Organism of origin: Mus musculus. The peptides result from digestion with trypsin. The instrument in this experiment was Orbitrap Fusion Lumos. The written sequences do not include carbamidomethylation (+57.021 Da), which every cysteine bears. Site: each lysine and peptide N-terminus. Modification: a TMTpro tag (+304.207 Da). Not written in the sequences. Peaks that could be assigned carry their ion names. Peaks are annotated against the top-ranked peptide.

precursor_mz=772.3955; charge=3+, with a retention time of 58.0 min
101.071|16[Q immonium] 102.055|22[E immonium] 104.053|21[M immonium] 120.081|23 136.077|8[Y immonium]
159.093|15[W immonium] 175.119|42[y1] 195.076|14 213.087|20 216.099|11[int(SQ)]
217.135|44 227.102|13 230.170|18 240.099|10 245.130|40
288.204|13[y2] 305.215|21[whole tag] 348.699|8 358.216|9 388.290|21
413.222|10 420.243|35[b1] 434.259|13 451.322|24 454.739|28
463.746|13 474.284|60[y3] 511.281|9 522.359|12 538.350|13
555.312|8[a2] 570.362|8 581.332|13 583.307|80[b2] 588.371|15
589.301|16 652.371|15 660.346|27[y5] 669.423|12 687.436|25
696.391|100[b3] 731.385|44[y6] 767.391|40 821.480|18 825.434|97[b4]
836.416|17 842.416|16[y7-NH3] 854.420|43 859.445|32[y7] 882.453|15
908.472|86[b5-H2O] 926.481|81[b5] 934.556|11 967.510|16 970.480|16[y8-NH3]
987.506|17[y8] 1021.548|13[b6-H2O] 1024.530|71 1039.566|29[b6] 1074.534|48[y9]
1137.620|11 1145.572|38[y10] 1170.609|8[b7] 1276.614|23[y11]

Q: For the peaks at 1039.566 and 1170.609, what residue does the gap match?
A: A residue mass of 131.040, that of methionine (M), matches the observed gap of 131.043.

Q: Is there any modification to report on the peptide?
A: No, nothing to report.

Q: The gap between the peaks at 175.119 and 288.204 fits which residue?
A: The spacing of 113.085 matches leucine or isoleucine (L/I), whose residue mass is 113.084.

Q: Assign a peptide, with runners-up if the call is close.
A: DYLETLMASQQAADWIR
Match confidence: near certain, 99%

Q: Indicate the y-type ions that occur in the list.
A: y1, y2, y3, y5, y6, y7, y8, y9, y10 and y11.

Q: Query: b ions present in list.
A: b1, b2, b3, b4, b5, b6 and b7.